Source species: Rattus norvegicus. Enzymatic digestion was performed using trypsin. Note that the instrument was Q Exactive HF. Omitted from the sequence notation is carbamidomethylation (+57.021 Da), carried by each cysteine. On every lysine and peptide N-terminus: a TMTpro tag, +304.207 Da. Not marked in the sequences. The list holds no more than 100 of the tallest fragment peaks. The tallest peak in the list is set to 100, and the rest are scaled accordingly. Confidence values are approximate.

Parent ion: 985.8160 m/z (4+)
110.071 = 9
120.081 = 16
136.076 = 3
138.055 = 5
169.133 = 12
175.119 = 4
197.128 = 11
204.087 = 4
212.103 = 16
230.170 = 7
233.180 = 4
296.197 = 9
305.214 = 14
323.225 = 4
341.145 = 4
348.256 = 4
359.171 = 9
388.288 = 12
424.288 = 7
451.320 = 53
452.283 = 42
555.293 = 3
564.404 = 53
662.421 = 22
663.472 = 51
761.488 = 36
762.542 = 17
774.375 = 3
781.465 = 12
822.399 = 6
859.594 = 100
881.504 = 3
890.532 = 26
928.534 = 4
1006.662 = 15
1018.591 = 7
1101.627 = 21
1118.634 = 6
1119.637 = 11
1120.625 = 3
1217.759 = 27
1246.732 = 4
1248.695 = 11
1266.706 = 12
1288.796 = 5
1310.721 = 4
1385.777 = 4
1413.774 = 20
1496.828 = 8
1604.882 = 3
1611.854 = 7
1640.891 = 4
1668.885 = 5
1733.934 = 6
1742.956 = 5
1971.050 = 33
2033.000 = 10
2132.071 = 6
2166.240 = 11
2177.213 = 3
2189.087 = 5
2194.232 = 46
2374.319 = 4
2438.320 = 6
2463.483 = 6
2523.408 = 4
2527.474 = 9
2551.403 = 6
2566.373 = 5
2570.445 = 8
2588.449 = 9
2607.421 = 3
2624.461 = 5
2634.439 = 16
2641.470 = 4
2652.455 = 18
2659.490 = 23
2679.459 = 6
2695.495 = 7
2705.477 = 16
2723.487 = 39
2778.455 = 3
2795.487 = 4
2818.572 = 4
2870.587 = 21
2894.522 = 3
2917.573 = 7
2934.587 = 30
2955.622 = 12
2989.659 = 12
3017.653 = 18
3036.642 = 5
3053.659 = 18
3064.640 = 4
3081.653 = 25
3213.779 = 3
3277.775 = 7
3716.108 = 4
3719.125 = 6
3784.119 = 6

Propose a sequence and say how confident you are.
FPLVEQTFFPNHKPM(ox)LTAPNFPVVIK (confidence 99%)

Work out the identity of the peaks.
- 451.320: y1
- 564.404: y2
- 663.472: y3
- 762.542: y4
- 859.594: y5
- 1006.662: y6
- 1217.759: y8
- 1288.796: y9
- 2527.474: y17
- 452.283: b1
- 662.421: b3
- 761.488: b4
- 890.532: b5
- 1018.591: b6
- 1119.637: b7
- 1266.706: b8
- 1413.774: b9
- 2194.232: b13
- 2438.320: b15
- 2551.403: b16
- 2652.455: b17
- 2723.487: b18
- 2934.587: b20
- 3081.653: b21
- 3277.775: b23
- 2463.483: y17-CH4SO
- 1101.627: b7-H2O
- 1248.695: b8-H2O
- 2177.213: b13-NH3
- 2374.319: b15-CH4SO
- 2588.449: b17-CH4SO
- 2634.439: b17-H2O
- 2659.490: b18-CH4SO
- 2705.477: b18-H2O
- 2870.587: b20-CH4SO
- 2917.573: b20-NH3
- 3017.653: b21-CH4SO
- 3064.640: b21-NH3
- 3213.779: b23-CH4SO
- 424.288: a1
- 1385.777: a9
- 2166.240: a13
- 2523.408: a16
- 2624.461: a17
- 2695.495: a18
- 3053.659: a21
- 169.133: int PV-CO
- 197.128: int PV
- 212.103: int PN
- 296.197: int PVV
- 359.171: int FPN
- 555.293: int PNFPV
- 781.465: int PNHK
- 110.071: H immonium
- 120.081: F immonium
- 305.214: cleaved tag

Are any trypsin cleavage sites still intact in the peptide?
No, none.